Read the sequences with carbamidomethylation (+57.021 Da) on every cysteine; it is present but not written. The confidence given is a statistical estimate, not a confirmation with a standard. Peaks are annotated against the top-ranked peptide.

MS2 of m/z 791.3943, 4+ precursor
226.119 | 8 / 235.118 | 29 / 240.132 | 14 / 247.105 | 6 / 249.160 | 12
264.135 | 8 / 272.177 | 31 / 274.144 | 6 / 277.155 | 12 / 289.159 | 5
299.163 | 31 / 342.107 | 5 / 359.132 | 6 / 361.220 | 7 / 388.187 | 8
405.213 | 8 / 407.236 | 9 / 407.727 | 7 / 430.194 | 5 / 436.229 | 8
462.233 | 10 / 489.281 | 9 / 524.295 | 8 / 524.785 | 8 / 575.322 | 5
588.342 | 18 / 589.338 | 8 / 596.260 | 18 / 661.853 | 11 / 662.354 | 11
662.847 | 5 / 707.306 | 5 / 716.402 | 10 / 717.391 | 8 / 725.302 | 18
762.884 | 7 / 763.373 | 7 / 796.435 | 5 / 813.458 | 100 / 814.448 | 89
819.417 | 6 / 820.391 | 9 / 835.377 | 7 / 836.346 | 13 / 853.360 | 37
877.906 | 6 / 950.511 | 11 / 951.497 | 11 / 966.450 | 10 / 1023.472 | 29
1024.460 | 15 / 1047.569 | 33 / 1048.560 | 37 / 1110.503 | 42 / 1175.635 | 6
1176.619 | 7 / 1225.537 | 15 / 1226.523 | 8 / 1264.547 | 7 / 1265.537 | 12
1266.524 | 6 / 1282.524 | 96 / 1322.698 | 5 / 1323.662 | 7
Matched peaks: 361.220 y3 +SVR, 489.281 y4 +Q, 588.342 y5 +V, 716.402 y6 +Q, 813.458 y7 +P, 407.236 y7²⁺, 950.511 y8 +H, 1047.569 y9 +P, 524.295 y9²⁺, 1175.635 y11 +GA, 1322.698 y12 +F, 661.853 y12²⁺, 762.884 y14²⁺ +SD, 820.391 y15²⁺ +N[Deamidated], 877.906 y16²⁺ +D, 1023.472 y18²⁺ +YK, 462.233 b4, 575.322 b5 +L, 796.435 y7-NH3, 226.119 internal GAP, 405.213 internal LQY, 430.194 internal EKGD, 662.354 y12²⁺ M+1
Sequence: GLQYLLEKGDYKDN[Deamidated]SDFGAPHPQVQSVR (65%); else GLQYLLEKGDYKDNSDFGAPHPQ[Deamidated]VQSVR (15%); else something unlisted (20%)
These differ only in where the modification sits.

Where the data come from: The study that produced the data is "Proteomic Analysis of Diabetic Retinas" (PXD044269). Species sampled: Mus musculus. Digestion of the proteins employed trypsin. Which instrument? LTQ Orbitrap Velos.